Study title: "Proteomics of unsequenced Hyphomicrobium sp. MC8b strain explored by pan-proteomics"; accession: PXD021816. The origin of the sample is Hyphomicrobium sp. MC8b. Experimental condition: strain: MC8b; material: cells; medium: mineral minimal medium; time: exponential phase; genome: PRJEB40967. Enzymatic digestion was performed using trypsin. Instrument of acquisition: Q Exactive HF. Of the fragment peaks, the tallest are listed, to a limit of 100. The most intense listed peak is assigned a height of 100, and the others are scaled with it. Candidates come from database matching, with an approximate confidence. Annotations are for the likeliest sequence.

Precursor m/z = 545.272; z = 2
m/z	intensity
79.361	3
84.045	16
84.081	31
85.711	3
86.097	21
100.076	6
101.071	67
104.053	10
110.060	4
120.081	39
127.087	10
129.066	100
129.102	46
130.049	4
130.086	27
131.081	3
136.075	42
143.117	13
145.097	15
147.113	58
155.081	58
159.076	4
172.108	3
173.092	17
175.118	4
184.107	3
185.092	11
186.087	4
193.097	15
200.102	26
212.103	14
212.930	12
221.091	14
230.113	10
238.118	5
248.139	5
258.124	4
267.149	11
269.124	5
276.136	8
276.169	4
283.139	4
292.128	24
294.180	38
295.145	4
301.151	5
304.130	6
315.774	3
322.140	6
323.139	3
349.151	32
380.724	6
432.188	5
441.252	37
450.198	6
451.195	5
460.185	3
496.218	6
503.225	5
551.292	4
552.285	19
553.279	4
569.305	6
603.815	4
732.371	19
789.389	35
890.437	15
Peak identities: 147.113: y1+ +K; 294.180: y2+ +F; 441.252: y3+ +F; 569.305: y4+ +Q; 732.371: y5+ +Y; 789.389: y6+ +G; 890.437: y7+ +T; 129.066: b2+ +AG; 200.102: b3+ +A; 301.151: b4+ +T; 129.102: y1-H2O+; 130.086: y1-NH3+; 276.169: y2-H2O+; 552.285: y4-NH3+; 283.139: b4-H2O+; 503.225: b6-H2O+; 101.071: a2+; 172.108: a3+; 131.081: internal TG-CO; 145.097: internal AT-CO; 155.081: internal AT-H2O; 159.076: internal TG; 173.092: internal AT; 193.097: internal GY-CO; 212.103: internal GAT-H2O; 221.091: internal GY; 230.113: internal GAT; 248.139: internal QF-CO; 267.149: internal FF-CO; 276.136: internal QF; 292.128: internal YQ; 295.145: internal FF; 304.130: internal TGY-H2O; 322.140: internal TGY; 349.151: internal GYQ; 450.198: internal TGYQ; 496.218: internal GYQF; 84.045: imm. Q-NH3; 84.081: imm. K-NH3; 120.081: imm. F; 136.075: imm. Y
Proposed peptide: AGATGYQFFK
How sure: very high
PTMs: none; Calculated mass: 1088.5291 Da; Intensity explained: 85%; Backbone bonds with an ion: 8 of 9